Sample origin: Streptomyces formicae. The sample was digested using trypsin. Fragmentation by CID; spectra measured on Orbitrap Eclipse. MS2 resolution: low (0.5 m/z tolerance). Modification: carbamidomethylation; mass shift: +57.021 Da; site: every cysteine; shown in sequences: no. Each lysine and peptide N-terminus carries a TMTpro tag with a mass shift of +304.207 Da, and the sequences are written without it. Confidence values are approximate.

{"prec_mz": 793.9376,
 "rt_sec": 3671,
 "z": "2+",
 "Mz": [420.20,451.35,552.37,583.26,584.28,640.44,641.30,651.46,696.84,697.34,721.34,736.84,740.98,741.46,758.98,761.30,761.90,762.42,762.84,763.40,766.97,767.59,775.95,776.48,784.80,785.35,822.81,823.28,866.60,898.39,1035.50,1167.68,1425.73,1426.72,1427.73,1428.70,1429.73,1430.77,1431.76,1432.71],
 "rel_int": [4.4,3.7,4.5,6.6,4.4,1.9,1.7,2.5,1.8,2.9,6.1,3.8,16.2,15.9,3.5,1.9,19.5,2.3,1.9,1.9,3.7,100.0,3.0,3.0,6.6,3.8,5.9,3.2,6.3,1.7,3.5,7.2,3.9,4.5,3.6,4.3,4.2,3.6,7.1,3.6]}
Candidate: DWDNTVTK
Assignment confidence: 75%
Alternative assignments: something else [25%]
Observed mass: 1585.861 Da
Fragment assignments: 420.20 = b(1), 451.35 = y(1), 552.37 = y(2), 651.46 = y(3), 721.34 = b(3), 866.60 = y(5), 1035.50 = b(6), 1167.68 = y(7)